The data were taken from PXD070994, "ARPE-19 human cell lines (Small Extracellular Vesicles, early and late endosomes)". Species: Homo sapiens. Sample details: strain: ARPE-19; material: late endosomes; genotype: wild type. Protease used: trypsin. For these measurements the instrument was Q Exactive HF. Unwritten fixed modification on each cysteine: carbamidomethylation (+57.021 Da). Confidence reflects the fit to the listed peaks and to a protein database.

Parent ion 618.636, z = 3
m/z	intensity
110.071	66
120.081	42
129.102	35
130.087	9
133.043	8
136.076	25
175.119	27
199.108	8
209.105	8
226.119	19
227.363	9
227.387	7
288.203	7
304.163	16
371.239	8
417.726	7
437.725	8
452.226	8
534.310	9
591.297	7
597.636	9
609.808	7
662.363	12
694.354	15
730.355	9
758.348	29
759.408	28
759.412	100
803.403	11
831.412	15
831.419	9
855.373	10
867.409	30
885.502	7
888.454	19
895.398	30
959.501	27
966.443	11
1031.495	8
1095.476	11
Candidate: M(ox)DERPIHAEPQYPVR
Assignment confidence: 99%
Alternatives: none found
Modifications: oxidation on M1; Formula: C80H124N24O25S; Monoisotopic mass: 1852.8890 Da; Intensity explained: 65%; Protein: Cadherin-2 (CDH2, P19022); Position in protein: 809-823; Species: Homo sapiens; Measured neutral mass: 1852.886 Da
Ion assignments: 175.119 y1; 371.239 y3; 534.310 y4; 662.363 y5; 759.412 y6; 888.454 y7; 959.501 y8; 758.348 b6; 895.398 b7; 966.443 b8; 1095.476 b9; 694.354 b6-CH4SO; 831.412 b7-CH4SO; 730.355 a6; 867.409 a7; 209.105 int. HA; 226.119 int. PQ; 110.071 H immonium; 136.076 Y immonium